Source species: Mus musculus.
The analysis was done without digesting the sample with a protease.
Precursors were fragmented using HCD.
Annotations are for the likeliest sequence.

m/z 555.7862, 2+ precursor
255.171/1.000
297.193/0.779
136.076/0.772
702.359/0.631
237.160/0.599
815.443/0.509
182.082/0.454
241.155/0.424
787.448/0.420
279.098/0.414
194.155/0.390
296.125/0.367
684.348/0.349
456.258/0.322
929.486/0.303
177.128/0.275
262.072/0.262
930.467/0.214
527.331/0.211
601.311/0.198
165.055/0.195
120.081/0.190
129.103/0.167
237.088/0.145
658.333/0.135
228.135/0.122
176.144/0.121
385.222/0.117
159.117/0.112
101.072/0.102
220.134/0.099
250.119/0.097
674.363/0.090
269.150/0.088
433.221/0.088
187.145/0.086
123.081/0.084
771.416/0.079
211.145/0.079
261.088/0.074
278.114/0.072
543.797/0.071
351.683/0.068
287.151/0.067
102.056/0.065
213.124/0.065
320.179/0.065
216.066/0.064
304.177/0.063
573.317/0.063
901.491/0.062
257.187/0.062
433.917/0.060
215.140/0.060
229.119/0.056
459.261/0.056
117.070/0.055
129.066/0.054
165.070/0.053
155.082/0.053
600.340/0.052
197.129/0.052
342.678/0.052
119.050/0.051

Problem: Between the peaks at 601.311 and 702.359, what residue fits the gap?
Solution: The gap amounts to 101.048; the matching residue is threonine (T) at residue mass 101.048.

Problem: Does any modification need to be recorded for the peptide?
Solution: No modifications to list.

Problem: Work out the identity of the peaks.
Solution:
immonium E: 102.056
immonium F: 120.081
immonium Y: 136.076
y_1: 182.082
y_2-H2O: 278.114
y_2-NH3: 279.098
b_2-NH3: 287.151
y_2: 296.125
b_2: 304.177
b_6-H2O++: 342.678
b_6++: 351.683
b_3: 433.221
a_5: 573.317
b_5: 601.311
a_6: 674.363
b_6-H2O: 684.348
b_6: 702.359
a_7: 787.448
b_7: 815.443
a_8: 901.491
b_8: 929.486

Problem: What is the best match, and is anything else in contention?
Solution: FREPATINY
Reliability: 99%

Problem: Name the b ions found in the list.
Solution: b2, b3, b5, b6, b7 and b8.

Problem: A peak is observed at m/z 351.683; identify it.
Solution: Ion: b_6++. m/z: 351.683. Corresponds to the first 6 residues (FREPAT), charge 2+.

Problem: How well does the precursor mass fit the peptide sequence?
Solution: The theoretical m/z is 555.7826, which gives an error of +6.6 ppm.